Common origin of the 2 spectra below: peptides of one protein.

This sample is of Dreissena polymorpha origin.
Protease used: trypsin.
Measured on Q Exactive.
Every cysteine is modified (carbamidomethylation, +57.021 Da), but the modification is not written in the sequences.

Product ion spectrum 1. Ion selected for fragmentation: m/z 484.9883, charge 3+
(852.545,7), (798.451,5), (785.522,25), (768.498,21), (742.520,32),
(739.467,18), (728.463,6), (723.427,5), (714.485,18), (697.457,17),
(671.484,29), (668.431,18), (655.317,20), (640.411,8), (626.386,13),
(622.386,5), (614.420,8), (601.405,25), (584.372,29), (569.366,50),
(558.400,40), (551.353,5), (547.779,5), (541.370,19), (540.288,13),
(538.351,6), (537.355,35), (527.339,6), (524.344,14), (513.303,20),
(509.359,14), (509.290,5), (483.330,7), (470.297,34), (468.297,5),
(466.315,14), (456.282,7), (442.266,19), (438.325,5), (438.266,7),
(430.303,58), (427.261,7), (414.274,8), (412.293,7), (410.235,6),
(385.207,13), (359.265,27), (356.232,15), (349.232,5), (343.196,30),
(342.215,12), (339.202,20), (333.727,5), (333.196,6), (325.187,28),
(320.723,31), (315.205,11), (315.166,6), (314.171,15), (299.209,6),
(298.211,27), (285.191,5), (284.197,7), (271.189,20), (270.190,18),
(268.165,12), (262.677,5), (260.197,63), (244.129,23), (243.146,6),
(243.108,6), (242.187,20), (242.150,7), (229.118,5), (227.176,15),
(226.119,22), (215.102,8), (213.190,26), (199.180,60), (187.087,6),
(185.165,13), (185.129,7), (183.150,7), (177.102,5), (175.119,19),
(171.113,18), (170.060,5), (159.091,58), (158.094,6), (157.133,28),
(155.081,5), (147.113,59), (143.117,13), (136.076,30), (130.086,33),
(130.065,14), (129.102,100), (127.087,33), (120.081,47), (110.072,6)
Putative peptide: LIKDVVALK[+43.0058]AVIK [90%]
Peak identities: 129.102 (y1-H2O), 130.086 (y1-NH3), 147.113 (y1), 199.180 (a2), 227.176 (b2), 242.187 (y2-H2O), 260.197 (y2), 284.197 (internal VAL), 285.191 (b5 2+), 314.171 (internal DVV), 342.215 (internal K[+43.0058]AV), 343.196 (internal KDV), 349.232 (y6-NH3 2+), 356.232 (internal ALK[+43.0058]), 359.265 (y3), 385.207 (internal DVVA), 412.293 (y4-H2O), 430.303 (y4), 442.266 (internal KDVV), 456.282 (internal IKDV), 470.297 (b4), 541.370 (a5), 551.353 (b5-H2O), 569.366 (b5), 584.372 (y5-NH3), 601.405 (y5), 668.431 (b6), 697.457 (y6-NH3), 714.485 (y6), 739.467 (b7), 768.498 (y7-NH3), 785.522 (y7), 852.545 (b8)

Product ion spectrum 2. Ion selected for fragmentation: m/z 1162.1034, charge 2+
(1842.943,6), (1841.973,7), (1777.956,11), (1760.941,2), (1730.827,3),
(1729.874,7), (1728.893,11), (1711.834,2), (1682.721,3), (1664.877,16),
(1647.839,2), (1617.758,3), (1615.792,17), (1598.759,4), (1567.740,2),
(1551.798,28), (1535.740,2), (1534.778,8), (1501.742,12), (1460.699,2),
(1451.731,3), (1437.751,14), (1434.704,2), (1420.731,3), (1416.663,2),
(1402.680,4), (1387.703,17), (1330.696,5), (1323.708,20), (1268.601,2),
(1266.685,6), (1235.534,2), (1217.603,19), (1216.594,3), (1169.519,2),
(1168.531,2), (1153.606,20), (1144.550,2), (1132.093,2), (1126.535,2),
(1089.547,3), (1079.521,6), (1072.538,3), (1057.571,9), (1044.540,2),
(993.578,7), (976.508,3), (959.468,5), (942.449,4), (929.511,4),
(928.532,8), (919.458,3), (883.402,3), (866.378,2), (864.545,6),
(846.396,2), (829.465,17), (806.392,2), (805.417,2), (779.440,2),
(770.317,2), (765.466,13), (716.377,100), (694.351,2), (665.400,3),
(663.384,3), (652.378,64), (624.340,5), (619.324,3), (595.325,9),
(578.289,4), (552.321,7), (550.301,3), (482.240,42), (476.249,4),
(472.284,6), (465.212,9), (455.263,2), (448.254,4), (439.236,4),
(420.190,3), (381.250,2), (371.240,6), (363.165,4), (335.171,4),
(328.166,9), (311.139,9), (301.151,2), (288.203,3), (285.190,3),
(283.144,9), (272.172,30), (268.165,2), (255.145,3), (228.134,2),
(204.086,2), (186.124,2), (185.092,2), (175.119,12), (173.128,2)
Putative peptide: FYK[+43.0058]LLNNGLCEVIPM[+15.9949]TVPR [90%]
Peak identities: 175.119 (y1), 228.134 (internal LN), 255.145 (y2-NH3), 272.172 (y2), 283.144 (a2), 285.190 (internal K[+43.0058]L), 311.139 (b2), 335.171 (internal YK[+43.0058]), 371.240 (y3), 448.254 (internal YK[+43.0058]L), 455.263 (y4-NH3), 465.212 (b3-NH3), 472.284 (y4), 482.240 (b3), 595.325 (b4), 619.324 (y5), 652.378 (y6-CH4SO), 694.351 (y12 2+), 716.377 (y6), 765.466 (y7-CH4SO), 805.417 (b6-NH3), 829.465 (y7), 919.458 (b7-NH3), 928.532 (y8), 993.578 (y9-CH4SO), 1057.571 (y9), 1153.606 (y10-CH4SO), 1217.603 (y10), 1266.685 (y11-CH4SO), 1323.708 (y12-CH4SO), 1330.696 (y11), 1387.703 (y12), 1437.751 (y13-CH4SO), 1501.742 (y13), 1551.798 (y14-CH4SO), 1598.759 (y14-NH3), 1615.792 (y14), 1664.877 (y15-CH4SO), 1711.834 (y15-NH3), 1728.893 (y15), 1777.956 (y16-CH4SO), 1841.973 (y16)

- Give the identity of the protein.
  Coronin (DPMN_178952, A0A9D4EDQ1).

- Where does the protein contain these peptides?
  FYKLLNNGLCEVIPMTVPR (334-352), LIKDVVALKAVIK (508-520).

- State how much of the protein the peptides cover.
  32 of the 561 residues, or 6%.